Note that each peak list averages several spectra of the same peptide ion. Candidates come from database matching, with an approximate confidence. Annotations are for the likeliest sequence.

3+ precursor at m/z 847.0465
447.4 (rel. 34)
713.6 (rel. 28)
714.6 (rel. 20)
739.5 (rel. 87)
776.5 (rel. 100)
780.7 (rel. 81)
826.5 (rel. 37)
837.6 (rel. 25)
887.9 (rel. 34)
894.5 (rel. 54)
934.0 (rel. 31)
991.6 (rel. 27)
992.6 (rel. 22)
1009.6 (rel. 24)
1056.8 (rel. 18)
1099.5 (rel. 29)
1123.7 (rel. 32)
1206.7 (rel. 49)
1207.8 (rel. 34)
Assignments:
| m/z | ion |
|---|---|
| 447.4 | y4 |
| 713.6 | a6 |
| 837.6 | y7 |
| 894.5 | y8 |
| 934.0 | b16-H3PO4++ |
| 991.6 | b8 |
| 1123.7 | y10 |
| 1206.7 | y20++ |
Top hit: (+28.03)-VFRNPVSYES(+79.97)EDNGVYQQSGR [outside chance] / (+28.03)-VFRNPVS(+79.97)YESEDNGVYQQSGR [outside chance] / (+28.03)-VFRNPVSY(+79.97)ESEDNGVYQQSGR [outside chance]
The doubt is over which residue is modified.

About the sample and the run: Derived from Arabidopsis thaliana. The peptide ions were fragmented by CID. Low-resolution MS/MS; allow 0.5 m/z on fragment masses.